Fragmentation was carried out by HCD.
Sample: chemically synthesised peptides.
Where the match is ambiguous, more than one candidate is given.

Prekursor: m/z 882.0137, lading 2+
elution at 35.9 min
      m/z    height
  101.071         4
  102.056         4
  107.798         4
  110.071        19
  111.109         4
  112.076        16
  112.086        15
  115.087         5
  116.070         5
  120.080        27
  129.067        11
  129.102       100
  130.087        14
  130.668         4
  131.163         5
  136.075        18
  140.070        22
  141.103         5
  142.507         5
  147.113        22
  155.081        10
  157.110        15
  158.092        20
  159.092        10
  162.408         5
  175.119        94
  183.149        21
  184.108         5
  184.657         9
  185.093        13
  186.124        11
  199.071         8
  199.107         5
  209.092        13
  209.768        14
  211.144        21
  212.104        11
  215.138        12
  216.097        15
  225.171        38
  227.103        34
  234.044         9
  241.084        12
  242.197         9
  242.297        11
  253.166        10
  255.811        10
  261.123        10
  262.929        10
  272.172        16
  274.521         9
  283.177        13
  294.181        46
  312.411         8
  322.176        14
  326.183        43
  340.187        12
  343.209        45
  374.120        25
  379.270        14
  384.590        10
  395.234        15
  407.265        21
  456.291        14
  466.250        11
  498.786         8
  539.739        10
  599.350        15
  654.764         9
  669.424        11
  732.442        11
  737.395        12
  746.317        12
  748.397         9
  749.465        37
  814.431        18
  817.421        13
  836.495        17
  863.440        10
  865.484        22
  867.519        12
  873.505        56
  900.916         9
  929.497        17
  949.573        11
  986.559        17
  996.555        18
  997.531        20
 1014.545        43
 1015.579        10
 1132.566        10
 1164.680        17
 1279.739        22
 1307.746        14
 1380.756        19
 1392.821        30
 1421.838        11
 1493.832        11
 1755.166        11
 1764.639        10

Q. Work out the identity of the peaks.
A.
mz,ion
175.119,y1
873.505,precursor-NH3++
294.181,int. PPV
343.209,y3
1014.545,b9
326.183,y3-NH3
749.465,y7
1279.739,a12
407.265,int. PPVI
158.092,y1-NH3
997.531,b9-NH3
1380.756,y13
996.555,b9-H2O
814.431,b7
986.559,a9
1164.680,y11
836.495,y8
599.350,b5
157.110,y1-H2O
112.086,immonium R-NH3
1307.746,b12
456.291,y4
1493.832,y14
949.573,y9
732.442,y7-NH3
253.166,b2-NH3
242.197,a2
498.786,b9-H2O++
101.071,immonium Q
102.056,immonium E

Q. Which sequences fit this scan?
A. RIISESQLSPPVIPAR
Assignment confidence: 99%
Not ruled out: none